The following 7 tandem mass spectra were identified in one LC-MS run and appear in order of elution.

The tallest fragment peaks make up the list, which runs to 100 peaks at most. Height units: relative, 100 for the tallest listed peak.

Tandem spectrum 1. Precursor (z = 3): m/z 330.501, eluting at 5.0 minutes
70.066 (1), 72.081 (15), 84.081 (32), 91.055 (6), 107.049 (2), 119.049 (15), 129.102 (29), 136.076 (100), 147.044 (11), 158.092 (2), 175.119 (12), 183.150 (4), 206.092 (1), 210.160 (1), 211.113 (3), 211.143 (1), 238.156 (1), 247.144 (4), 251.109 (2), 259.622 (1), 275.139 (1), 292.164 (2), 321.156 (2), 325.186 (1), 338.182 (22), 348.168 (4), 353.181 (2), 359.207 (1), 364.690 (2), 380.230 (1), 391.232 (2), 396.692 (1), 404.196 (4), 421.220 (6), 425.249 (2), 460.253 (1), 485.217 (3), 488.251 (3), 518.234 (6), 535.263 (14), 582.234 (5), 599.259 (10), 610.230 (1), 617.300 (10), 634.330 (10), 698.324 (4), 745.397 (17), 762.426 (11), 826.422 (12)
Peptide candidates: {"YKVNM[Oxidation]YR": 0.99}
Modifications: oxidation on M5
Fragment annotation:
y1 175.12
y2 338.18
y3 485.22
y4 599.26
y5 698.32
y6 826.42
b2 292.16
b3 391.23
y1-NH3 158.09
y2-NH3 321.16
y3-CH4SO 421.22
y4-CH4SO 535.26
y4-NH3 582.23
y5-CH4SO 634.33
y6-CH4SO 762.43
b2-NH3 275.14
b4-NH3 488.25
imm V 72.08
imm K-NH3 84.08
imm Y 136.08

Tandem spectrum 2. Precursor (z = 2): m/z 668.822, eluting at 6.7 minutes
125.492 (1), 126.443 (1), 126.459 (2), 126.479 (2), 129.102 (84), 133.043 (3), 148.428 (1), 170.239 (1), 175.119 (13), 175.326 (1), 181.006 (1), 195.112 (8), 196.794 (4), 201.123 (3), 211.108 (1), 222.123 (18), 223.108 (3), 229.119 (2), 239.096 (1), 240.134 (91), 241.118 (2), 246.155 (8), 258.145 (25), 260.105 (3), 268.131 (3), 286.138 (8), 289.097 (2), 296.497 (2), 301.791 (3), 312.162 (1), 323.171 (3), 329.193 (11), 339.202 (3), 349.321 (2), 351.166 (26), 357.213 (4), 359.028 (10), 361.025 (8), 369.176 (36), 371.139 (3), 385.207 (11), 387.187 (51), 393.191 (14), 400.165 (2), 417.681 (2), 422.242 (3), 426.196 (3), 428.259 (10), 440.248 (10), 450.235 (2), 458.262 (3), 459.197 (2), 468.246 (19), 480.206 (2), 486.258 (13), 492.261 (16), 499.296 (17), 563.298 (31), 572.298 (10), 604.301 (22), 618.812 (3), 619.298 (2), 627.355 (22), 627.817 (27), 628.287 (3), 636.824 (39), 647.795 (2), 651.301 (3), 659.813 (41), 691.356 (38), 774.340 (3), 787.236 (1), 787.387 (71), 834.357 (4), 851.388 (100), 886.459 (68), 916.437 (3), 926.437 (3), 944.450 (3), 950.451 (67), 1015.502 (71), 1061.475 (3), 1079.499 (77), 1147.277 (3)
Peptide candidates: {"EKEVC[Carbamidomethyl]QAVM[Oxidation]AR": 0.99}
Modifications: carbamidomethylation on C5 and oxidation on M9
Fragment annotation:
y1 175.12
y2 246.16
y3 393.19
y4 492.26
y5 563.30
y6 691.36
y7 851.39
y7++ 426.20
y8 950.45
y9 1079.50
y10++ 604.30
b2 258.15
b3 387.19
b4 486.26
b6 774.34
b8 944.45
y3-CH4SO 329.19
y4-CH4SO 428.26
y5-CH4SO 499.30
y6-CH4SO 627.36
y7-CH4SO 787.39
y7-NH3 834.36
y7-NH3++ 417.68
y8-CH4SO 886.46
y9-CH4SO 1015.50
y9-H2O 1061.48
y10-CH4SO++ 572.30
b2-H2O 240.13
b2-NH3 241.12
b3-H2O 369.18
b4-H2O 468.25
b8-H2O 926.44
a4 458.26
precursor-CH4SO++ 636.82
precursor-H2O++ 659.81
internal EV-CO 201.12
internal EV-H2O 211.11
internal EV 229.12
internal VC[Carbamidomethyl] 260.11
internal C[Carbamidomethyl]Q 289.10
internal KEV-H2O 339.20
internal KEV 357.21
imm C(cam) 133.04

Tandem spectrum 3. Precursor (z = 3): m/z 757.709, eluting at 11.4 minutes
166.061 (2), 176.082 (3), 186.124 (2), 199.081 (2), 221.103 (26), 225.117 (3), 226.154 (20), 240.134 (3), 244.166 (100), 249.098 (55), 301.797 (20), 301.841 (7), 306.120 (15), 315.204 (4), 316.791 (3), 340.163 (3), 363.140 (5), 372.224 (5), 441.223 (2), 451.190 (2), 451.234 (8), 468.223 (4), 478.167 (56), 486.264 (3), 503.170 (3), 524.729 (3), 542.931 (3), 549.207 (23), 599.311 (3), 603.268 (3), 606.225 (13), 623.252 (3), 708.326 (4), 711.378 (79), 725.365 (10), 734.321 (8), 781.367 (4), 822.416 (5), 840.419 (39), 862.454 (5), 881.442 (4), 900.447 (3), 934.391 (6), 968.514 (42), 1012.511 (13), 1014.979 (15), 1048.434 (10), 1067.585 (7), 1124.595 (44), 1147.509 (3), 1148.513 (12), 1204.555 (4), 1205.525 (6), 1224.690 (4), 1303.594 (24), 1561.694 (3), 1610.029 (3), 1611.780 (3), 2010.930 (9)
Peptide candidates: {"[Gln->pyro-Glu]-QHGGDAGKAENVGVKEPQNGAPK": 0.99}
Modifications: cyclisation to pyroglutamate on the N-terminus
Fragment annotation:
y2 244.17
y3 315.20
y4 372.22
y5 486.26
y7 711.38
y8 840.42
y9 968.51
y10 1067.59
y11 1124.60
b2 249.10
b3 306.12
b4 363.14
b5 478.17
b6 549.21
b7 606.23
b8 734.32
b10 934.39
b11 1048.43
b11++ 524.73
b12 1147.51
b14 1303.59
y2-H2O 226.15
y8-H2O 822.42
y14-NH3++ 725.37
b21-NH3 2010.93
a2 221.10
internal GK 186.12
internal PQN 340.16

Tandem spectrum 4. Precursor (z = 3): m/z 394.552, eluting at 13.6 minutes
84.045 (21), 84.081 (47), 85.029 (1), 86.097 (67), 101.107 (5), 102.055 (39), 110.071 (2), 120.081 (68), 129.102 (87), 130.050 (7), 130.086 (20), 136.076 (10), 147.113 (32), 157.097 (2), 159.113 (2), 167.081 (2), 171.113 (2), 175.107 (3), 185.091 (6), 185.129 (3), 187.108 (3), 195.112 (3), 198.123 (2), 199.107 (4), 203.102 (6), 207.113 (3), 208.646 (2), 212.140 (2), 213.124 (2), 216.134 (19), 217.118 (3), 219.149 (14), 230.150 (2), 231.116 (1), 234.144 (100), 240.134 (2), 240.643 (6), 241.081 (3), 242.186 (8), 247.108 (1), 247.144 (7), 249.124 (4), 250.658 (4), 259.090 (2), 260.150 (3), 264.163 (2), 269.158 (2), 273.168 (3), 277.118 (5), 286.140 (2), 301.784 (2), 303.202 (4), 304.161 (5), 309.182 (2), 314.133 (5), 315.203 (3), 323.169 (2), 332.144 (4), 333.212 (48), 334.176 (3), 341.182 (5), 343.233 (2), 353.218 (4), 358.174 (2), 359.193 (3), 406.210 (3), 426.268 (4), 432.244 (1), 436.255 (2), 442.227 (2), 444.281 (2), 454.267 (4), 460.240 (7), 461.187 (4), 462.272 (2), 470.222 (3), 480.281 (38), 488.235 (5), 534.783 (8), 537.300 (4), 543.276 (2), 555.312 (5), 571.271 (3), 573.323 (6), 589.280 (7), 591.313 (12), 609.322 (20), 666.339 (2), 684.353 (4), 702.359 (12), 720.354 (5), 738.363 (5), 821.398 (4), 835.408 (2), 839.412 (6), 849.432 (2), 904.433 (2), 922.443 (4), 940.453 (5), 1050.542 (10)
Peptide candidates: {"TTEEFVSKLK": 0.95}
Modifications: none
Fragment annotation:
y1 147.11
b2 203.10
b3 332.14
b4 461.19
b8 922.44
y1-H2O 129.10
y1-NH3 130.09
y2-H2O 242.19
b2-H2O 185.09
b3-H2O 314.13
b8-H2O 904.43
a2 175.11
internal VSK 315.20
internal FVS 334.18
internal FVSK 462.27
imm E-H2O 84.05
imm K-NH3 84.08
imm L/I 86.10
imm K 101.11
imm E 102.06
imm F 120.08

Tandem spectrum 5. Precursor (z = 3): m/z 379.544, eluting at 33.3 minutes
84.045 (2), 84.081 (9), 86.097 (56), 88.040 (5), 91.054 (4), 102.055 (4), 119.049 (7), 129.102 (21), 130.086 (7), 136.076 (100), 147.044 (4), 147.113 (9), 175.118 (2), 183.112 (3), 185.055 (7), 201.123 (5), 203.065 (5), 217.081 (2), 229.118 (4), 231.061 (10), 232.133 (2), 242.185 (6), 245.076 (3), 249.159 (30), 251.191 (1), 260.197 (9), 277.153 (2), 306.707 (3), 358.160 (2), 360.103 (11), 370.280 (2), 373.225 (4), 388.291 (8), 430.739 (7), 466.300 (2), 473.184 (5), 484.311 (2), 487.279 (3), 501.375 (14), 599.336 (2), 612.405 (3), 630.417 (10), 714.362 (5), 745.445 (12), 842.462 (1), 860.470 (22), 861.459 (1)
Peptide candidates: {"YIDDELKLK": 0.99}
Modifications: none
Fragment annotation:
y1 147.11
y2 260.20
y3 388.29
y4 501.38
y4++ 251.19
y5 630.42
y6 745.45
y6++ 373.23
y7 860.47
y7++ 430.74
y8++ 487.28
b2 277.15
y1-H2O 129.10
y1-NH3 130.09
y2-H2O 242.19
y3-H2O 370.28
y5-H2O 612.41
y5-H2O++ 306.71
y7-H2O 842.46
a2 249.16
internal ID-CO 201.12
internal DD-CO 203.07
internal DE-CO 217.08
internal ID 229.12
internal DD 231.06
internal DE 245.08
internal DEL 358.16
internal DDE 360.10
internal IDDE 473.18
internal ELKL 484.31
imm E-H2O 84.05
imm K-NH3 84.08
imm L/I 86.10
imm D 88.04
imm E 102.06
imm Y 136.08

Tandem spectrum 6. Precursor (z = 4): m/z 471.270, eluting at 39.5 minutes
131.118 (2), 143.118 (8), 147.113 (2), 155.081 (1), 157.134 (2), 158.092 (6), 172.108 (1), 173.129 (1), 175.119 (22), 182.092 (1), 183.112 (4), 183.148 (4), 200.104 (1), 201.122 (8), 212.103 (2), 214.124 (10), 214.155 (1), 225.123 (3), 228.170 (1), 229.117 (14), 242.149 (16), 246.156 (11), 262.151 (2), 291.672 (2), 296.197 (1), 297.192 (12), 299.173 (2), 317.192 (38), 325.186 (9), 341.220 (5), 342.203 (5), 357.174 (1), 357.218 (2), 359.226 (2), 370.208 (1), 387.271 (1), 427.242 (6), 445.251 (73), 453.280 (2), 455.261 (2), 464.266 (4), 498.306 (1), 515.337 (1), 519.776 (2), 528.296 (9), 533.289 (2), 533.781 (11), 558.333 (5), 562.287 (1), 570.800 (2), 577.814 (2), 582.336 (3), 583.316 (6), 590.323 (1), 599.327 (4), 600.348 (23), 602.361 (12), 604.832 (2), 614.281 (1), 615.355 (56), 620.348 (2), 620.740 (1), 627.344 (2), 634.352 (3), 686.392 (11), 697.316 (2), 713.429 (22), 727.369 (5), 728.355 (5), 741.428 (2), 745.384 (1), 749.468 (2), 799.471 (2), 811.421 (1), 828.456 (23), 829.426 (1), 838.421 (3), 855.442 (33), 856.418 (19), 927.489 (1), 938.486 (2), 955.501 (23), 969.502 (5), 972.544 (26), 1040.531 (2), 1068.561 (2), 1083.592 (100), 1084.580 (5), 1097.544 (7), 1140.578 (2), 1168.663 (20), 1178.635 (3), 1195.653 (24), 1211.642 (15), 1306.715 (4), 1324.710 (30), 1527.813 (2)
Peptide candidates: {"KVELDRDVQIAGIQAAR": 0.99}
Modifications: none
Fragment annotation:
y1 175.12
y2 246.16
y3 317.19
y4 445.25
y5 558.33
y6 615.36
y7 686.39
y8 799.47
y9++ 464.27
b2 228.17
b6 741.43
b11++ 634.35
b12 1324.71
y1-NH3 158.09
y4-H2O 427.24
b8-NH3 938.49
b9-H2O++ 533.29
b9-NH3++ 533.78
b10-NH3++ 590.32
b12-H2O 1306.72
a6 713.43
internal QA-CO 172.11
internal QA 200.10
internal VE-CO 201.12
internal QI-CO 214.16
internal VE 229.12
internal QI 242.15
internal GIQ 299.17
internal VQI 341.22
internal VEL 342.20
Apparently also in the isolation window: GSKPDDPLSQIVR, charge 3, m/z 471.26; its peaks: b4 370.21, y3 387.27, y5 602.36, b7 697.32

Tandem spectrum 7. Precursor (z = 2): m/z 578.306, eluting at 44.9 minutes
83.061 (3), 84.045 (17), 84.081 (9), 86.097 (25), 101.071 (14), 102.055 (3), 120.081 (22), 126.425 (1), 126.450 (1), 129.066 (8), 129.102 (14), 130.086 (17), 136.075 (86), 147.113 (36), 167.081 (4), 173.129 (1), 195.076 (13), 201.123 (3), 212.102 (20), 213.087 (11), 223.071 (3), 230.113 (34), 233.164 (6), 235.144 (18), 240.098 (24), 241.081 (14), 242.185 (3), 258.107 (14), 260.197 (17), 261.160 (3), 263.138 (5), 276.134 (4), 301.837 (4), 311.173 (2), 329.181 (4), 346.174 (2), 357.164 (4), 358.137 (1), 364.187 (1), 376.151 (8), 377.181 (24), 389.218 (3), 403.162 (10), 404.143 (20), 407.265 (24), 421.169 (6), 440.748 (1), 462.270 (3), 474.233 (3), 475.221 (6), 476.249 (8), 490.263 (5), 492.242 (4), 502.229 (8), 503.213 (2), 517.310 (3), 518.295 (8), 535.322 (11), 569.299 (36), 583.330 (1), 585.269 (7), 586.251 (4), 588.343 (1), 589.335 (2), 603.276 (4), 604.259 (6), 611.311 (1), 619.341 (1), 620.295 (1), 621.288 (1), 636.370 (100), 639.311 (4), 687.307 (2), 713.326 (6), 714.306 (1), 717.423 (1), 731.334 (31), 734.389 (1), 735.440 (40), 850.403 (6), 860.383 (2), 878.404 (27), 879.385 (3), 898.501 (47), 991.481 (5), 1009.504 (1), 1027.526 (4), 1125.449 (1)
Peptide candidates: {"QEYVTQFIK": 0.99}
Modifications: none
Fragment annotation:
y1 147.11
y2 260.20
y3 407.27
y4 535.32
y5 636.37
y6 735.44
y7 898.50
b2 258.11
b3 421.17
b5 621.29
b8 1009.50
y1-H2O 129.10
y1-NH3 130.09
y2-H2O 242.19
y4-H2O 517.31
y4-NH3 518.30
y5-NH3 619.34
y6-H2O 717.42
y7-H2O++ 440.75
b2-H2O 240.10
b2-NH3 241.08
b3-H2O 403.16
b3-NH3 404.14
b4-H2O 502.23
b4-NH3 503.21
b5-H2O 603.28
b5-NH3 604.26
b6-H2O 731.33
b7-H2O 878.40
b7-NH3 879.39
b8-H2O 991.48
a1 101.07
a2 230.11
precursor-H2O++ 569.30
internal VT-CO 173.13
internal VT 201.12
internal FI-CO 233.16
internal YV-CO 235.14
internal FI 261.16
internal YV 263.14
internal QF 276.13
internal VTQ-H2O 311.17
internal VTQ 329.18
internal YVT-H2O 346.17
internal YVT 364.19
internal TQF 377.18
internal QFI 389.22
internal VTQF 476.25
internal TQFI 490.26
internal YVTQ 492.24
imm E-H2O 84.05
imm K-NH3 84.08
imm L/I 86.10
imm E 102.06
imm F 120.08
imm Y 136.08

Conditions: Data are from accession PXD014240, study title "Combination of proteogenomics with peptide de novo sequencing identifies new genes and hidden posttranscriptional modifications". Source species: Sordaria macrospora. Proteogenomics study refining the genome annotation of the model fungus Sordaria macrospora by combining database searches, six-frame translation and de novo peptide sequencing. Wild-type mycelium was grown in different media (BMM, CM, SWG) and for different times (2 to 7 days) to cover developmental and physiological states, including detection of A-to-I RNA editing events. Conditions of this sample: strain: R19027 (wild type); genotype: wild type; genome: PRJNA391581; material: mycelium; time: 7 days; medium: BMM liquid medium; method: trypsin digestion, pH 8. Proteins were subjected to digestion with trypsin.